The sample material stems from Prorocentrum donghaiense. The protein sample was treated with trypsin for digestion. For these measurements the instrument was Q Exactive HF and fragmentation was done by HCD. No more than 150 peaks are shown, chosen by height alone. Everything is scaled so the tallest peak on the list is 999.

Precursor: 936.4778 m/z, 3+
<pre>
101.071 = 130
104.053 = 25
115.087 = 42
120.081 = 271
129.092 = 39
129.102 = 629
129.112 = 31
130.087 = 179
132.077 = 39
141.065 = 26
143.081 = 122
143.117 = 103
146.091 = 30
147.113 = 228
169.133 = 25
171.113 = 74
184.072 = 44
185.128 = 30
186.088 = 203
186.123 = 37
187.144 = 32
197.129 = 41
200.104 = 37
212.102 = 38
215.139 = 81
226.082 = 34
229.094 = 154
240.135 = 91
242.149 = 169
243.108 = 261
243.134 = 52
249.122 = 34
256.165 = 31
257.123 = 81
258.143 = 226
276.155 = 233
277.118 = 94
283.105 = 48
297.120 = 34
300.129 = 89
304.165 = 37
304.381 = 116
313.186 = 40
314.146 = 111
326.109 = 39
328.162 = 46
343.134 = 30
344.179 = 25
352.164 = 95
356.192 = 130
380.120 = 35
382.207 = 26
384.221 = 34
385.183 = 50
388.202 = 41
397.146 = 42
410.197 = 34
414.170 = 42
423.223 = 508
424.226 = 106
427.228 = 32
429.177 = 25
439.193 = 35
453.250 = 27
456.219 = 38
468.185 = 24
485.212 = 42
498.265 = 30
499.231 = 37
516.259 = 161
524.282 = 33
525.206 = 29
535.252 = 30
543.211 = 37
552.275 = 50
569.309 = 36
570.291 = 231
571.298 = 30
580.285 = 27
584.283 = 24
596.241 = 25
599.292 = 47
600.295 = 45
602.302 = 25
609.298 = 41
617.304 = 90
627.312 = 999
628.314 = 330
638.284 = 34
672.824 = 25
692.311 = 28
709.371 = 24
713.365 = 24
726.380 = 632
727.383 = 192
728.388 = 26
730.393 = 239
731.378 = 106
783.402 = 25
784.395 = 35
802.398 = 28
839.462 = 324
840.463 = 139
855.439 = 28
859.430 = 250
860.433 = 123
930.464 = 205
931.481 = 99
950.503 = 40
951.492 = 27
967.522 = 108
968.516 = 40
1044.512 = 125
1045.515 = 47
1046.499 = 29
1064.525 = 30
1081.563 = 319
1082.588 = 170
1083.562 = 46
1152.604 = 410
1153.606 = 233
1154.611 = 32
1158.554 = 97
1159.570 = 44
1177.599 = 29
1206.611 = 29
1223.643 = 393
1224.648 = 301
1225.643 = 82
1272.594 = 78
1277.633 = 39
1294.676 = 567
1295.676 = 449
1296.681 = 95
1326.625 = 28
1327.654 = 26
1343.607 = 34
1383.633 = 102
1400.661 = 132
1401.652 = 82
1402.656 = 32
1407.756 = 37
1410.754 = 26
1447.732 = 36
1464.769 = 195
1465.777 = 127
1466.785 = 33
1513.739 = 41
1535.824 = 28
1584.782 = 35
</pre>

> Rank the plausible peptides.
KMGAQTIEANNNAGIAAANQIVGFFEK, 99%

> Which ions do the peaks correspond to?
  101.071 Imm-Q
  104.053 Imm-M
  115.087 internal-AA-CO
  120.081 Imm-F
  129.102 y1-H2O
  130.087 y1-NH3
  143.081 internal-AA
  143.117 internal-GI-CO
  147.113 y1
  171.113 internal-GI
  185.128 internal-IA
  186.088 b4-NH3++
  187.144 internal-TI-CO
  197.129 internal-TI-H2O
  200.104 internal-AQ
  215.139 internal-TI
  229.094 internal-NN
  242.149 internal-QI
  243.108 internal-NQ
  243.134 internal-IE
  249.122 internal-FE-CO
  256.165 internal-IAA
  257.123 internal-GAQ
  258.143 y2-H2O
  276.155 y2
  277.118 internal-FE
  300.129 internal-ANN
  304.165 internal-VGF
  313.186 internal-AGIA
  314.146 internal-ANQ
  328.162 internal-AAAN
  343.134 internal-NNN
  344.179 internal-TIE
  352.164 internal-GFF
  356.192 internal-NQI
  385.183 internal-AANQ
  388.202 b4
  414.170 internal-ANNN
  423.223 y3
  424.226 y3 isotope
  427.228 internal-ANQI
  499.231 b5-NH3
  516.259 b5
  552.275 y4-H2O
  570.291 y4
  571.298 y4 isotope
  599.292 b6-H2O
  609.298 y5-H2O
  617.304 b6
  627.312 y5
  628.314 y5 isotope
  692.311 b14-NH3++
  713.365 b7-NH3
  726.380 y6
  727.383 y6 isotope
  728.388 y6 2nd isotope
  730.393 b7
  839.462 y7
  840.463 y7 isotope
  859.430 b8
  860.433 b8 isotope
  930.464 b9
  950.503 y8-NH3
  967.522 y8
  1044.512 b10
  1045.515 b10 isotope
  1064.525 y9-NH3
  1081.563 y9
  1152.604 y10
  1153.606 y10 isotope
  1154.611 y10 2nd isotope
  1158.554 b11
  1206.611 y11-NH3
  1223.643 y11
  1224.648 y11 isotope
  1225.643 y11 2nd isotope
  1272.594 b12
  1277.633 y12-NH3
  1294.676 y12
  1295.676 y12 isotope
  1296.681 y12 2nd isotope
  1326.625 b13-NH3
  1383.633 b14-NH3
  1400.661 b14
  1401.652 b14 isotope
  1402.656 b14 2nd isotope
  1407.756 y13
  1464.769 y14
  1465.777 y14 isotope
  1466.785 y14 2nd isotope
  1513.739 b15
  1535.824 y15
  1584.782 b16

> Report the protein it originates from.
Phosphoglycerate dehydrogenase (PCOR1329_LOCUS46319, A0ABN9UAK7, Prorocentrum cordatum), residues 282 to 308.